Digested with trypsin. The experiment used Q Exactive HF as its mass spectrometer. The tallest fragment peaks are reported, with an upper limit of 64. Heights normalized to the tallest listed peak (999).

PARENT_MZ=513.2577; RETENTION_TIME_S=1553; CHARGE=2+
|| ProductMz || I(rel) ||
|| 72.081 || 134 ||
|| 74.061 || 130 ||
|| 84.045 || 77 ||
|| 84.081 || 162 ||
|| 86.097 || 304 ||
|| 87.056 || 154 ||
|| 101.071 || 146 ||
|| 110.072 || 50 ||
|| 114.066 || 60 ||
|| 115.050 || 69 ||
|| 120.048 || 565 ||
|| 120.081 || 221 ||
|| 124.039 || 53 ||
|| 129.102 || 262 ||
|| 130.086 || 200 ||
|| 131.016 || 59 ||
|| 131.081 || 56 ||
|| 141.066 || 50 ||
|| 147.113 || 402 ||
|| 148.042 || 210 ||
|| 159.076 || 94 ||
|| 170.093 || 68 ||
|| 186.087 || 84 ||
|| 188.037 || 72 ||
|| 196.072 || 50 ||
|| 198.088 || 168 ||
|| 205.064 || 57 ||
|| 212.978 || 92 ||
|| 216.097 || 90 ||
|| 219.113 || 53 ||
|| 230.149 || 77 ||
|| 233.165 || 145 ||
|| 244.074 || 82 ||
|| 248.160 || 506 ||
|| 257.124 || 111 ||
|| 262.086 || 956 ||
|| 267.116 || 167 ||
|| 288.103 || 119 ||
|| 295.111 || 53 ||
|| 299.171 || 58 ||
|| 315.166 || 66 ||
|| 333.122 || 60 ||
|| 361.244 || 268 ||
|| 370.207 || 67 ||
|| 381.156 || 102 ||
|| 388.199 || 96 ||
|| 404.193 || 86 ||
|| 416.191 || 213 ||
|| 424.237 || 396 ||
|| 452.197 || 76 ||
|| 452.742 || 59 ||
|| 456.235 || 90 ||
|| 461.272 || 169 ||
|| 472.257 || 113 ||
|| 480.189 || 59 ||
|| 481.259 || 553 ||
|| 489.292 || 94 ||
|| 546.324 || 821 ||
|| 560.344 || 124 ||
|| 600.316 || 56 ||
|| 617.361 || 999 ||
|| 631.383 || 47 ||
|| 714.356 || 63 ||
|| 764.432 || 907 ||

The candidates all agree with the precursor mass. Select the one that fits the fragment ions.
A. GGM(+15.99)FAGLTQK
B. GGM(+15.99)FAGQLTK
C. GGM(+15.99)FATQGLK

GGM(+15.99)FAGQLTK (B).

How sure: secure, 99%
Ion assignments: 74.061 (immonium T), 84.045 (immonium Q-NH3), 84.081 (immonium K-NH3), 86.097 (immonium L/I), 87.056 (a2), 101.071 (immonium Q), 115.050 (b2), 120.081 (immonium F), 129.102 (y1-H2O), 130.086 (y1-NH3), 147.113 (y1), 186.087 (int(GQ)), 198.088 (b3-CH4SO), 205.064 (int(GM(+15.99))), 219.113 (int(FA)), 230.149 (y2-H2O), 244.074 (b3-H2O), 248.160 (y2), 257.124 (int(AGQ)), 262.086 (b3), 267.116 (int(M(+15.99)F-CO)), 295.111 (int(M(+15.99)F)), 299.171 (int(GQL)), 361.244 (y3), 370.207 (int(AGQL)), 404.193 (int(FAGQ)), 416.191 (b5-CH4SO), 424.237 (y8-CH4SO 2+), 452.197 (a5), 456.235 (y8 2+), 480.189 (b5), 481.259 (prec-CH4SO 2+), 546.324 (y5), 617.361 (y6), 714.356 (b8-CH4SO), 764.432 (y7)